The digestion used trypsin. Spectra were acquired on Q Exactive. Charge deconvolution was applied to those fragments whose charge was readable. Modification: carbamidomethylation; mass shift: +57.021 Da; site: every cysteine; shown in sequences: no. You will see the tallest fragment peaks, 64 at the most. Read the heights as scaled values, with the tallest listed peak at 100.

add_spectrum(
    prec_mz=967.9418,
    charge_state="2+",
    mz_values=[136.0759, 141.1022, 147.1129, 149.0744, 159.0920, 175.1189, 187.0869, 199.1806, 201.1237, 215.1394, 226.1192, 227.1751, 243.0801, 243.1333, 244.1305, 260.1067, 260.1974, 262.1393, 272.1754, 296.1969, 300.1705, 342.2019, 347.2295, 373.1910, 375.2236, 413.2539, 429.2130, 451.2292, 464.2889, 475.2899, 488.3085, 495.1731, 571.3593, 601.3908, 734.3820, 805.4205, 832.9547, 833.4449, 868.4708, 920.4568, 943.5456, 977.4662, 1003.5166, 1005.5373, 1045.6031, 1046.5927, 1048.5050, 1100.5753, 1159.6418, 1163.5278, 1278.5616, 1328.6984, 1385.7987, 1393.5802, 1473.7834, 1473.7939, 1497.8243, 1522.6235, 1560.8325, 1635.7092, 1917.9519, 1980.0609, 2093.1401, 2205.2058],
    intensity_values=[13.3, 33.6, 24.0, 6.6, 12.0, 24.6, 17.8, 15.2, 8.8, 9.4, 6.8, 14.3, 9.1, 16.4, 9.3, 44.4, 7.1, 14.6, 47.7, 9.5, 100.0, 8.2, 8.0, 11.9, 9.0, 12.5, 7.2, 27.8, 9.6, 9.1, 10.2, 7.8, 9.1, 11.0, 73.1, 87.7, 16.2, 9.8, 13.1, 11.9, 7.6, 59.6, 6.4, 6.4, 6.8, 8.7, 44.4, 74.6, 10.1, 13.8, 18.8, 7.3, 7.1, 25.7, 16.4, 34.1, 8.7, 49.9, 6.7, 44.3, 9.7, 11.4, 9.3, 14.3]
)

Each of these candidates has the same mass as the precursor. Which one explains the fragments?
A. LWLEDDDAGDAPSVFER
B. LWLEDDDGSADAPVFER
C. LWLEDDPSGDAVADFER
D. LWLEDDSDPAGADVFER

Option A, LWLEDDDAGDAPSVFER.

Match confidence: secure
Explained peaks: 159.0920 -> imm(W), 175.1189 -> y1, 215.1394 -> LE-CO internal, 243.1333 -> LE internal, 272.1754 -> a2, 300.1705 -> b2, 413.2539 -> b3, 429.2130 -> WLE internal, 451.2292 -> y3, 734.3820 -> y6, 805.4205 -> y7, 977.4662 -> y9, 1048.5050 -> y10, 1163.5278 -> y11, 1278.5616 -> y12, 1393.5802 -> y13, 1522.6235 -> y14, 1635.7092 -> y15